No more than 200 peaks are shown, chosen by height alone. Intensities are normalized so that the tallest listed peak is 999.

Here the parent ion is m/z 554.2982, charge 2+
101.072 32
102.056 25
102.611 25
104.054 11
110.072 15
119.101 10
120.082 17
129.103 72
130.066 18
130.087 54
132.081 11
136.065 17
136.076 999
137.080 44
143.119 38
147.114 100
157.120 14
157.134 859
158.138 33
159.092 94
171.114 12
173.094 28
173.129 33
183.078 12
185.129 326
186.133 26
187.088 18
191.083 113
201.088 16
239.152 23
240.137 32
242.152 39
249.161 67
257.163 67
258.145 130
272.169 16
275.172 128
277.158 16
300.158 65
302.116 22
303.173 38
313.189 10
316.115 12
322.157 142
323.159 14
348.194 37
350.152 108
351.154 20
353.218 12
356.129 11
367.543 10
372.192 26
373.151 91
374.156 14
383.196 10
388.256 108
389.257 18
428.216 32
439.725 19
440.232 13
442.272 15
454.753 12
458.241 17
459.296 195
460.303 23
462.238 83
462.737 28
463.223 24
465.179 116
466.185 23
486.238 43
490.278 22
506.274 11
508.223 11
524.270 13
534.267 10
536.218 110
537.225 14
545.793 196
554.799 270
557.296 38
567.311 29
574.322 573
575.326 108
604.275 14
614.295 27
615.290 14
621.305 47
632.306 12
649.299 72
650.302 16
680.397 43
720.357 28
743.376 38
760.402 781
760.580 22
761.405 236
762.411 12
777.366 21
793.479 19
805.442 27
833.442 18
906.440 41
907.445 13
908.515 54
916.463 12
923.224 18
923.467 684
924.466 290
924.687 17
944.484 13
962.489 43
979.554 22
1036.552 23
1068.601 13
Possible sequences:
* ALYWDALQK, probability 99%
Matched intensity: 82%
Cleavages seen: 8 of 8
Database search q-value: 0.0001
Neutral mass: 1106.582 Da
Order taken from the database: none
Annotation:
- Imm-Q, 101.072
- y1-H2O, 129.103
- y1-NH3, 130.087
- Imm-Y, 136.076
- Imm-Y isotope, 137.080
- y1, 147.114
- a2, 157.134
- a2 isotope, 158.138
- Imm-W, 159.092
- b2, 185.129
- b2 isotope, 186.133
- internal LQ, 242.152
- internal LY-CO, 249.161
- y2-H2O, 257.163
- y2-NH3, 258.145
- y2, 275.172
- internal LY, 277.158
- internal DAL, 300.158
- internal WD, 302.116
- internal ALQ, 313.189
- internal YW-CO, 322.157
- internal YW-CO isotope, 323.159
- b3, 348.194
- internal YW, 350.152
- internal YW isotope, 351.154
- y6-NH3++, 372.192
- internal WDA, 373.151
- internal WDA isotope, 374.156
- y3, 388.256
- y3 isotope, 389.257
- internal DALQ, 428.216
- y4-NH3, 442.272
- y4, 459.296
- y4 isotope, 460.303
- y7++, 462.238
- y7++ isotope, 462.737
- internal YWD, 465.179
- internal YWD isotope, 466.185
- internal WDAL, 486.238
- a4, 506.274
- b4, 534.267
- internal YWDA, 536.218
- internal YWDA isotope, 537.225
- y5-NH3, 557.296
- y5, 574.322
- y5 isotope, 575.326
- a5, 621.305
- b5, 649.299
- b5 isotope, 650.302
- y6-NH3, 743.376
- y6, 760.402
- y6 isotope, 761.405
- y6 2nd isotope, 762.411
- y7-NH3, 906.440
- y7-NH3 isotope, 907.445
- y7, 923.467
- y7 isotope, 924.466
- y8, 1036.552

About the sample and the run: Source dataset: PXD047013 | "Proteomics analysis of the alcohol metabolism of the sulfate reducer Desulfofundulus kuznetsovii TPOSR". The sample originates from Desulfofundulus sp. TPOSR. Sample details: strain: TPOSR (DSM 110707); genome: GCF_011393055.1; material: cells; treatment: lactate (20 mM) as electron donor; time: mid-exponential phase. Proteins were subjected to digestion with trypsin. Instrument and fragmentation method: Orbitrap Exploris 480, HCD.